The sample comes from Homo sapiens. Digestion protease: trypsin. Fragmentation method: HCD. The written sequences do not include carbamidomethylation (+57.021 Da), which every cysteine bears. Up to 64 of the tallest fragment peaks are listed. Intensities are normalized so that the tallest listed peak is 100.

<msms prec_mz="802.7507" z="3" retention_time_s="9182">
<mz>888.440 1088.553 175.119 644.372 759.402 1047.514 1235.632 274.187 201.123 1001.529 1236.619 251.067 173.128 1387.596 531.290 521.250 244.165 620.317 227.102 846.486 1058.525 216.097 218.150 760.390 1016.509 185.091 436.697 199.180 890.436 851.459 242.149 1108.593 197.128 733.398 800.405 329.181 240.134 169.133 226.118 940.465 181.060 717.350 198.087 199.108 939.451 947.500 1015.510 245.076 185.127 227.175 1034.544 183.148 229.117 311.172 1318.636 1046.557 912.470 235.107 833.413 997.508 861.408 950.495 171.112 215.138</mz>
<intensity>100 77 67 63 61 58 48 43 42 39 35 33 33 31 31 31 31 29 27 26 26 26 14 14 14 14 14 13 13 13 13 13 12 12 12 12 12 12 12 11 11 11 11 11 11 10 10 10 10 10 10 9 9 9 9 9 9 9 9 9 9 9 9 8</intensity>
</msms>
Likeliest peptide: KVMRTPESQ[+0.9840]LFSIEDIQEVR, strong / KVMRTPESQLFSIEDIQEVR as its M+1 isotope, very weak
A deamidated peptide is hard to tell from a heavier isotope of the unmodified one.
Modifications: deamidation on Q9; Molecular formula: C104H172N28O35S; Calculated monoisotopic mass: 2405.2261 Da; Mass error: +1.7 ppm; Share of listed intensity explained: 54%; Backbone bonds with an ion: 10 of 19; Protein match: 1-phosphatidylinositol 4,5-bisphosphate phosphodiesterase delta-1 (PLCD1, P51178); Location: 57-76; Organism: Homo sapiens; Neutral mass: 2405.230 Da
Peak identities for the first candidate:
171.112	int. TP-CO
173.128	int. SI-CO
175.119	y1
199.108	int. TP
201.123	int. SI
227.102	int. PE
229.117	int. DI
235.107	int. FS
242.149	int. IQ
245.076	int. ED
274.187	y2
521.250	b9-NH3++
531.290	y4
644.372	y5
759.402	y6
888.440	y7
912.470	b8-NH3
1001.529	y8
1015.510	y17-H2O++
1058.525	b9
1088.553	y9
1235.632	y10